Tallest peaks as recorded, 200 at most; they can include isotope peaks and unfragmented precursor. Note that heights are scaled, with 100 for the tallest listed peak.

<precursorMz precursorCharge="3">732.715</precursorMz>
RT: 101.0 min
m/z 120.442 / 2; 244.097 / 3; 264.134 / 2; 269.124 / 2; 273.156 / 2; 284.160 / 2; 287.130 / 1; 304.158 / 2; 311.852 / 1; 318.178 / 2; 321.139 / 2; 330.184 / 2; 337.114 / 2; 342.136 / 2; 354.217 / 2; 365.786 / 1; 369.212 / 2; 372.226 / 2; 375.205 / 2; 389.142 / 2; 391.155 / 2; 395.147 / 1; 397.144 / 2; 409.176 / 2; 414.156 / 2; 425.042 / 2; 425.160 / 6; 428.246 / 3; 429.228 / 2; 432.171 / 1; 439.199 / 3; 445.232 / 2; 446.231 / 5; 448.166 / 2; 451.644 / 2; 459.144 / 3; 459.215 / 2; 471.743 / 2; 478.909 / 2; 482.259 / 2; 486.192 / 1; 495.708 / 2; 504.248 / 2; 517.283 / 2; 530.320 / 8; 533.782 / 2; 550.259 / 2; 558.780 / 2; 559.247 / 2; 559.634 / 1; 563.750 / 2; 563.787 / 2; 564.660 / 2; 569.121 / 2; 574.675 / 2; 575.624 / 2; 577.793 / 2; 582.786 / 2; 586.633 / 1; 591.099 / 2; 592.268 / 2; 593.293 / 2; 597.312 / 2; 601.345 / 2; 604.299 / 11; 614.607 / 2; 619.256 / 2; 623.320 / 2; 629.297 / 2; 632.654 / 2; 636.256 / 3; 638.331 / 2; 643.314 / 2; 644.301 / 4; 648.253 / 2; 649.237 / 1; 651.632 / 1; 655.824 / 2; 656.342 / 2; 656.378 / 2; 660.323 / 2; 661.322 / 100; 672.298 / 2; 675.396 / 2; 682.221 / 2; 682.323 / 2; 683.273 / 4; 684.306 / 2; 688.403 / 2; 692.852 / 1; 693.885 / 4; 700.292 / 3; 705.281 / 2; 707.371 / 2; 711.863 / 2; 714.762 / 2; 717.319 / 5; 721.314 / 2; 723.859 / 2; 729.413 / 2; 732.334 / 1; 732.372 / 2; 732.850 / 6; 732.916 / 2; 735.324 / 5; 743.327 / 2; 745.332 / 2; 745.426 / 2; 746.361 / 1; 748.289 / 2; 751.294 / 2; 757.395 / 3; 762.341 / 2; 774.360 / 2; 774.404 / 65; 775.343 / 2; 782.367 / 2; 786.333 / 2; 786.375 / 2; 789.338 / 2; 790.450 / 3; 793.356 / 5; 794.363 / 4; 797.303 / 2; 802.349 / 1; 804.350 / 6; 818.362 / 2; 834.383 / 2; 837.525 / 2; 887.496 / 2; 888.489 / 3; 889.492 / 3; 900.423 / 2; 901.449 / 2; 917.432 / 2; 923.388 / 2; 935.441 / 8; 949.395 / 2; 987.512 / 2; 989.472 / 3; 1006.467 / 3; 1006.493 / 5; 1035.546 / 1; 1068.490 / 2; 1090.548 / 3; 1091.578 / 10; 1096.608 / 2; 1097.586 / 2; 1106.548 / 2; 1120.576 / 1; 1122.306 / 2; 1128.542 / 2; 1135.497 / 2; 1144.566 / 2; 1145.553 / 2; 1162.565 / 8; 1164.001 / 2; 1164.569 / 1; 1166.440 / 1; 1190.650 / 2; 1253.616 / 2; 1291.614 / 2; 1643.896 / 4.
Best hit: GSFDQTVSLAVGFILGSAAAER
Certainty: 0.99
PTMs: none; Theoretical neutral mass: 2195.1222 Da; Intensity explained: 48%; Bonds covered: 12 of 21; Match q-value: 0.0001; Protein match: Undifferentiated embryonic cell transcription factor 1 (UTF1, F1MEP4); Observed mass: 2195.123 Da; Residues whose order the peaks leave open: G1-T6, S8-L9, S17-A18, E21-R22
Labelled peaks:
264.13 → a3
287.13 → y2-NH3
304.16 → y2
318.18 → internal GFI
389.14 → b4-H2O
446.23 → y4
604.30 → y6
636.26 → b6
643.31 → y7-H2O
644.30 → y7-NH3
661.32 → y7
717.32 → b7-H2O
735.32 → b7
774.40 → y8
804.35 → b8-H2O
887.50 → y9
917.43 → b9-H2O
935.44 → b9
1006.49 → b10
1091.58 → y11
1144.57 → b12-H2O
1145.55 → b12-NH3
1162.57 → b12
1190.65 → y12
1291.61 → b13-H2O
1643.90 → y17-H2O

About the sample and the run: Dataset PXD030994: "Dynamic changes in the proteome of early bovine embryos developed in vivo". Material from Bos taurus was analysed. Sample conditions: strain: Holstein (donor dams); material: pooled embryos; setting: developed in vivo; time: blastocyst. The digesting enzyme was trypsin. Recorded on timsTOF Pro.